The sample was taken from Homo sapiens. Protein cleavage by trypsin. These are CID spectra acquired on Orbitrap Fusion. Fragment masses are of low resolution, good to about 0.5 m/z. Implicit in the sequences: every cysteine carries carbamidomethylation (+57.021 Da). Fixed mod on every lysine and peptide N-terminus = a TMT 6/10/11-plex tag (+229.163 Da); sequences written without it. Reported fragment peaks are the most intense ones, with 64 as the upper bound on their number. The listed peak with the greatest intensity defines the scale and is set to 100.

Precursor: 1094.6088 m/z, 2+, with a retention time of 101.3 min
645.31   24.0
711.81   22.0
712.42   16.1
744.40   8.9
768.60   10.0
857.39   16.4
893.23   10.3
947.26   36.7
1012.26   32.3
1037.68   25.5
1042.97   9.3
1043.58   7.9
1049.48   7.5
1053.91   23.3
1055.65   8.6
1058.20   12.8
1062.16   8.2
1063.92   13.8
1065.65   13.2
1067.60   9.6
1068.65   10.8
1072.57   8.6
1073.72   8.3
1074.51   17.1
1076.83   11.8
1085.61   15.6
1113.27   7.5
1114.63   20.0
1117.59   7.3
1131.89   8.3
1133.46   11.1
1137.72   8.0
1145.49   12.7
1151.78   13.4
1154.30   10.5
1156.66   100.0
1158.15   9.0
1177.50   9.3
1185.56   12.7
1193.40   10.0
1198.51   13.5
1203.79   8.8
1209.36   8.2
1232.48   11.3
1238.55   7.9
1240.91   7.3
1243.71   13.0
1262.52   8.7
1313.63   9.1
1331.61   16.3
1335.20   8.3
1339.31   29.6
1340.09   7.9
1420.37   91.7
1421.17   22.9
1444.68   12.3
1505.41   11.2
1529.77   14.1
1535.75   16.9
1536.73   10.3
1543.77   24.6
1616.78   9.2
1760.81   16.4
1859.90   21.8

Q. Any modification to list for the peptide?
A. No, none to report.

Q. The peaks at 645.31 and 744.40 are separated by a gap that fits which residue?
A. Observed 99.09, residue mass 99.07, matched to valine (V).

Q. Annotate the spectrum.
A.
645.31: y5
744.40: y6 +V
857.39: y7 +L
1043.58: y9 +SV
1114.63: y10 +A
1243.71: y11 +E
1529.77: y14 +GTQ
1616.78: y15 +S
1760.81: y17 +GS
1859.90: y18 +V
1074.51: b9
1145.49: b10 +A
1232.48: b11 +S
1331.61: b12 +V
1444.68: b13 +L
1543.77: b14 +V
1313.63: b12-H2O
1117.59: a10
1085.61: prec-H2O²⁺

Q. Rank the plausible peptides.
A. VVGSSGTQEASVLVTIQQR (confidence 0.99)